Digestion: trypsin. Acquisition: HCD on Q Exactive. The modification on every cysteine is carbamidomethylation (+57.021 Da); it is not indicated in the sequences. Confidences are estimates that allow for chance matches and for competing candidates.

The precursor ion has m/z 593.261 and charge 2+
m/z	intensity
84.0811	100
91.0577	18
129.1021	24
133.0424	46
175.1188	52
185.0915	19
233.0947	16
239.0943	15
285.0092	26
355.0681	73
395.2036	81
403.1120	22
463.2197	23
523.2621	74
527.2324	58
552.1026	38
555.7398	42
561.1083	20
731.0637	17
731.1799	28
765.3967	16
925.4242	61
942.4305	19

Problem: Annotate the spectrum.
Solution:
immonium C(cam)	133.0424
y1	175.1188
a2	233.0947
y3	395.2036
b3-H2O	403.1120
y6^2+	463.2197
y4	523.2621
y5	765.3967
y6	925.4242

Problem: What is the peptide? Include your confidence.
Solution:
1. EMCK[GG]QGYR - 99%

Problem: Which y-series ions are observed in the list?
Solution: y1, y3, y4, y5 and y6.

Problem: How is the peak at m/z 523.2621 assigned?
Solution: You are looking at y4 at m/z 523.2621, which corresponds to the last 4 residues (QGYR), charge 1+.